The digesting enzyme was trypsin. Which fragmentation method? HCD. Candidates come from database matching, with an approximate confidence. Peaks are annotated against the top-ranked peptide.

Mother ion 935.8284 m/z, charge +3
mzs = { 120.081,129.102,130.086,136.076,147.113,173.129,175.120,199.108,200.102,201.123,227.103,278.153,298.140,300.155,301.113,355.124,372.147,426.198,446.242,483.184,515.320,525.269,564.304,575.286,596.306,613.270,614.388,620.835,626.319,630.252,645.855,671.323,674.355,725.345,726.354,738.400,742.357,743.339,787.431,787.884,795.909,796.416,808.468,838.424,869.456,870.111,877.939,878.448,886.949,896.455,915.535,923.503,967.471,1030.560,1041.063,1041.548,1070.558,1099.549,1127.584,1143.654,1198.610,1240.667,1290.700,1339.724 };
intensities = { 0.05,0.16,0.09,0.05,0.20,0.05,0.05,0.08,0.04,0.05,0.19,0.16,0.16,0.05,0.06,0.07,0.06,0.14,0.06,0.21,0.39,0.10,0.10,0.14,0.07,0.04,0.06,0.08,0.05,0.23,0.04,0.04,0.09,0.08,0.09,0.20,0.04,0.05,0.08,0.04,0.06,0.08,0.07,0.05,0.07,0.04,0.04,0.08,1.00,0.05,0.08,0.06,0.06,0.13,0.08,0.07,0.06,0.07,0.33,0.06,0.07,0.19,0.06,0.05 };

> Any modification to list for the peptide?
The answer is yes: deamidation on N19.

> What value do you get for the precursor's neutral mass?
Multiplying (m/z − 1.00728) by 3 gives a neutral mass of 2804.463 Da.

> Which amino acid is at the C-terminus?
Lysine (K)

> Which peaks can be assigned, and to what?
147.113 → y1
515.320 → y5
614.388 → y6
808.468 → y8
923.503 → y9
1070.558 → y10
1127.584 → y11
564.304 → y11++
1240.667 → y12
620.835 → y12++
1339.724 → y13
1041.063 → y20++
201.123 → b2
626.319 → b6
796.416 → b8
129.102 → y1-H2O
130.086 → y1-NH3
173.129 → a2
298.140 → internal PEA
300.155 → internal VAE
426.198 → internal PEAQ
525.269 → internal PEAQV
596.306 → internal PEAQVA
120.081 → imm. F

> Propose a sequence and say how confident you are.
ISPEAQVAELELDAVIGFN[Deamidated]GHVPTGLK
How sure: near certain